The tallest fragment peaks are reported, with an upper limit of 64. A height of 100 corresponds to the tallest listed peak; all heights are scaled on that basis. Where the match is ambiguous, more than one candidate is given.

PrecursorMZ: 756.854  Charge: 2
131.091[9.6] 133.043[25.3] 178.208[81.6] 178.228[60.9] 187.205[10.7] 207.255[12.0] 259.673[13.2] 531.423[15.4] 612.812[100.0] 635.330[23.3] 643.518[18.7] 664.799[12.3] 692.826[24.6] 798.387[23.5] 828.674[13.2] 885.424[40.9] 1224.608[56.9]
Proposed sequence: GAC[Carbamidomethyl]PK[GG]SYGFNAAR
Confidence: 90%
Other contenders: none close
Modified residues: carbamidomethylation on C3 and a diglycine remnant of ubiquitin on K5
Elemental formula: C64H97N21O20S
Matched intensity: 54%
Cleavages seen: 5 of 12
Protein: DNA mismatch repair protein Msh6 (MSH6, P52701)
Fragment ions: 635.330 (y6); 798.387 (y7); 885.424 (y8); 1224.608 (y10); 612.812 (y10^2); 692.826 (y11^2); 133.043 (Imm-C(cam))

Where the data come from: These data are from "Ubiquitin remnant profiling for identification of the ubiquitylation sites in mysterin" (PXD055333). Sample source (organism): Homo sapiens. Experimental condition: strain: HEK293T; material: cells; extract: K-ε-GG ubiquitin remnant peptide enrichment. The sample was digested using trypsin. Run on Orbitrap Fusion Lumos, fragmented with HCD.